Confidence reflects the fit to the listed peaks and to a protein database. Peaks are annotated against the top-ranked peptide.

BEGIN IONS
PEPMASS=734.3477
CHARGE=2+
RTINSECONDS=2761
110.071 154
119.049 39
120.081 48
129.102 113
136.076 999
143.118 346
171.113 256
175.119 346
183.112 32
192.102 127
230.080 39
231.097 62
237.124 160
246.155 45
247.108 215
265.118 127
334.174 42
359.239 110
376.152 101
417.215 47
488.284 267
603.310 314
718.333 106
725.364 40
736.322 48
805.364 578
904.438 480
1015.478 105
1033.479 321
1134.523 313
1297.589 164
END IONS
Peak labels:
mz,ion
136.08,Imm-Y
143.12,a2
171.11,b2
175.12,y1
231.10,internal-TE
237.12,internal-YT-CO
246.16,y2
247.11,internal-YT-H2O
265.12,internal-YT
334.17,b3
359.24,y3
417.22,b4-H2O
488.28,y4
603.31,y5
718.33,y6
805.36,y7
904.44,y8
1015.48,y9-H2O
1033.48,y9
1134.52,y10
1297.59,y11
Best hit: AVYTEVSDDELAR
Posterior probability: 0.90
Elemental formula: C62H98N16O25; Precursor error: -5.5 ppm; Explained intensity: 88%; Cleavages seen: 11 of 12; Residues whose order the peaks leave open: A1-V2

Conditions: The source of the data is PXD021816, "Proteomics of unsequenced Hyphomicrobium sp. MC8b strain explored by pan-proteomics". The sample was sourced from Hyphomicrobium sp. MC8b. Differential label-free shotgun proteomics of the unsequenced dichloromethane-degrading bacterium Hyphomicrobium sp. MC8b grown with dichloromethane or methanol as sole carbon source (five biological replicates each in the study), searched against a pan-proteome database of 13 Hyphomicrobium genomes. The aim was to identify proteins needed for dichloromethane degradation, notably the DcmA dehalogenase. Recorded for this sample: strain: MC8b; material: cells; medium: mineral minimal medium; time: exponential phase; genome: PRJEB40967. Protease used: trypsin. MS/MS acquired on Q Exactive HF.